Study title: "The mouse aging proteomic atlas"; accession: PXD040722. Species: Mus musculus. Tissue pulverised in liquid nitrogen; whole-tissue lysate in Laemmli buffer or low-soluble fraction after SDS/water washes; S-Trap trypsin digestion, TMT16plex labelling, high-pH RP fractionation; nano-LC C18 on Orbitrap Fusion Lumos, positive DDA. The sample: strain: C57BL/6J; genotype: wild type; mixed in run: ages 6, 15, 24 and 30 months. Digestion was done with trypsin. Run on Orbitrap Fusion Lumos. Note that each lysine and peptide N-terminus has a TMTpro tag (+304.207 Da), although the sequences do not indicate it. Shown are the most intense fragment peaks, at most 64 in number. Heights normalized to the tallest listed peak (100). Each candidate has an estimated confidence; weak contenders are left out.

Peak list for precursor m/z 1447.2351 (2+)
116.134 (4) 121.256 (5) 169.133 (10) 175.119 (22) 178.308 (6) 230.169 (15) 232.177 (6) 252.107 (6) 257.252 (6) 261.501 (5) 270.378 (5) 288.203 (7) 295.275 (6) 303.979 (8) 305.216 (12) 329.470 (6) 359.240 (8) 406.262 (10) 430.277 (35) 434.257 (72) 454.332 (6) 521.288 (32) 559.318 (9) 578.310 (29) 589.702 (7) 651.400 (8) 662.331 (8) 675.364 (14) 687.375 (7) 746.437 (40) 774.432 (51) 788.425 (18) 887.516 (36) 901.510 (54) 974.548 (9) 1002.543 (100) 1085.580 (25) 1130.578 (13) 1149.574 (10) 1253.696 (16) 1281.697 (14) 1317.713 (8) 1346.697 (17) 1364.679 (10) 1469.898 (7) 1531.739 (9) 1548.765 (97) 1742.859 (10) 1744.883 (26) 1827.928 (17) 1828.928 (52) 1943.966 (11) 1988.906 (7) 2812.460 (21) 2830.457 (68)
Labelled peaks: 175.119 -> y1 +R; 288.203 -> y2 +L; 359.240 -> y3 +A; 430.277 -> y4 +A; 559.318 -> y5 +E; 687.375 -> y6 +Q; 788.425 -> y7 +T; 901.510 -> y8 +I; 1130.578 -> y10 +ND; 1364.679 -> y12 +SF; 1548.765 -> y14 +PS; 1744.883 -> y16 +PV; 434.257 -> b1 +E; 521.288 -> b2 +S; 578.310 -> b3 +G; 675.364 -> b4 +P; 774.432 -> b5 +V; 887.516 -> b6 +L; 1002.543 -> b7 +D; 1149.574 -> b8 +M[Oxidation]; 1531.739 -> y14-NH3; 1827.928 -> y17-CH4SO; 1085.580 -> b8-CH4SO; 1281.697 -> b10-CH4SO; 406.262 -> a1; 746.437 -> a5; 974.548 -> a7; 305.216 -> intact tag
Best candidate: ESGPVLDM[Oxidation]PVPSSFNDITQEAALR (confidence 99%)
Modified residues: oxidation on M8; Calculated monoisotopic mass: 2892.4500 Da; Mass error: +2.0 ppm; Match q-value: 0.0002; Source protein: Beta-glucuronidase (Gusb, P12265); Species: Mus musculus; Observed mass: 2892.456 Da